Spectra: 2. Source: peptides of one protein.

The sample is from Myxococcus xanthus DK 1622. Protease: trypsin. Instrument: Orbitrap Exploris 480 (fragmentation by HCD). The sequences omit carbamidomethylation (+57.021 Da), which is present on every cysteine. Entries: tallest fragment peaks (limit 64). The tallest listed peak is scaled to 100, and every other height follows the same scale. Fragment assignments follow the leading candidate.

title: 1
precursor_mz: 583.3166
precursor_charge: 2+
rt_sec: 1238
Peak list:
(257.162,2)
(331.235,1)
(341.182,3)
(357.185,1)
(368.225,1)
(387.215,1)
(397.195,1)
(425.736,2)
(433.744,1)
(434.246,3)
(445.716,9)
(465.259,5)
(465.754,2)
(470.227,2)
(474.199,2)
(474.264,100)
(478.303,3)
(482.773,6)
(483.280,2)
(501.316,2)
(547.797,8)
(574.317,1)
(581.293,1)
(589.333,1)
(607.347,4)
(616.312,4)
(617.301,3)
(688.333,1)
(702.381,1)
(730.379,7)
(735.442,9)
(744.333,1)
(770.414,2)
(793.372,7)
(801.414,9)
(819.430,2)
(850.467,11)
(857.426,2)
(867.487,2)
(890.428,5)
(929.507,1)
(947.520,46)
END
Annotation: y3 at 331.235 | y4 at 478.303 | y5 at 607.347 | y6 at 735.442 | y6²⁺ at 368.225 | y7 at 850.467 | y7²⁺ at 425.736 | y8 at 947.520 | y8²⁺ at 474.264 | y9²⁺ at 547.797 | b6 at 688.333 | y5-H2O at 589.333 | y8-H2O at 929.507 | y8-H2O²⁺ at 465.259 | y8-NH3²⁺ at 465.754 | precursor-H2O²⁺ at 574.317 | internal PDK at 341.182 | internal PDKE at 470.227 | internal PDKEFL at 730.379
Potential peptides: {"AFPDKEFLAK": "99%"}
Probably co-isolated: GMKGELPGSPPDFEASK/3 at m/z 582.95, with y5 at 581.293 | b6 at 616.312 | y7 at 793.372 | y8 at 890.428

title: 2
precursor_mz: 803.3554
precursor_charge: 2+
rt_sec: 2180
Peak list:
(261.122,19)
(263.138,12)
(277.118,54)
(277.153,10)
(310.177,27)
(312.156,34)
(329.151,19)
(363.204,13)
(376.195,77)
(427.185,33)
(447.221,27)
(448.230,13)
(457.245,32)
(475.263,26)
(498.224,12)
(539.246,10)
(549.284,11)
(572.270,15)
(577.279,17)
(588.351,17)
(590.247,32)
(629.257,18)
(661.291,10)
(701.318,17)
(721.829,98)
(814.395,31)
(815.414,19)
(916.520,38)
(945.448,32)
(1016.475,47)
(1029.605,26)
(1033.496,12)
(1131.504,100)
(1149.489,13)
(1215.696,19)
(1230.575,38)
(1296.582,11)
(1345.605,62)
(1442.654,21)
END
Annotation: y2 at 310.177 | y3 at 457.245 | y4 at 572.270 | y5 at 701.318 | y6 at 814.395 | y7 at 945.448 | y8 at 1016.475 | y9 at 1131.504 | y10 at 1230.575 | y11 at 1345.605 | y12 at 1442.654 | y12²⁺ at 721.829 | b2 at 261.122 | b5 at 590.247 | b6 at 661.291 | b10 at 1149.489 | internal PDV at 312.156 | internal PDVD at 427.185 | internal PDVDA at 498.224
Potential peptides: {"YPDVDAMLEDFYK": "90%"}

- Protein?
  Serine-threonine protein kinase (MXAN_1088, Q1DDC5).

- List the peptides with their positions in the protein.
  YPDVDAMLEDFYK (482-494), AFPDKEFLAK (495-504).

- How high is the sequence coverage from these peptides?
  23 of 516 residues (4%).